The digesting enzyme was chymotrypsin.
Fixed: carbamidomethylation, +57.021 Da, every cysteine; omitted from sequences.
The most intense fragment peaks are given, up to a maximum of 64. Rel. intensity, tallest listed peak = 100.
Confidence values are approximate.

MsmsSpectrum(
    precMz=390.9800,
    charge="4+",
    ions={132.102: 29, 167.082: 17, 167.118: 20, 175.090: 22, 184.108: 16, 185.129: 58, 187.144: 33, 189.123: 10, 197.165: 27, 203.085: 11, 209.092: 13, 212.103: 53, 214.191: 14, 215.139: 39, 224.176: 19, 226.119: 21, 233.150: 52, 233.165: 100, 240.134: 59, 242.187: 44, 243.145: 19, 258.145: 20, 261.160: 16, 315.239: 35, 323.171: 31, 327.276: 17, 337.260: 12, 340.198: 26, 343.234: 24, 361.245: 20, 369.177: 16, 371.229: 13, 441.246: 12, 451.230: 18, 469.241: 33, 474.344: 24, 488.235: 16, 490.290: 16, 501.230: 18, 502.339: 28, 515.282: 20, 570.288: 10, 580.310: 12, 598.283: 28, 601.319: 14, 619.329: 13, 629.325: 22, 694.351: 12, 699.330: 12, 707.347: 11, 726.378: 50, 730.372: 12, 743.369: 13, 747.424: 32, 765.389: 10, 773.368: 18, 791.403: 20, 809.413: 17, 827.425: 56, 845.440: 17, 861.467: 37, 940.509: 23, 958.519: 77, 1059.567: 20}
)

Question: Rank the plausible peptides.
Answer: FIKITPNKEEKTL (0.99)

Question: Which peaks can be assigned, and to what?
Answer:
132.102  y1
215.139  y2-H2O
233.150  y2
233.165  a2
261.160  b2
340.198  internal PNK
343.234  y3-H2O
361.245  y3
441.246  internal TPNK
469.241  internal PNKE
474.344  a4
488.235  internal EEKT
490.290  y4
501.230  internal NKEE
502.339  b4
515.282  internal KEEK
598.283  internal PNKEE
601.319  y5-H2O
619.329  y5
726.378  internal PNKEEK
747.424  y6
861.467  y7
940.509  y8-H2O
958.519  y8
1059.567  y9

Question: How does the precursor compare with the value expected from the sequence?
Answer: Calculated m/z 390.9803 implies an error of -0.9 ppm.

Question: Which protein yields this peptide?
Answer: Heat shock protein 90 (hsp-90, Q18688), residues 65 to 77.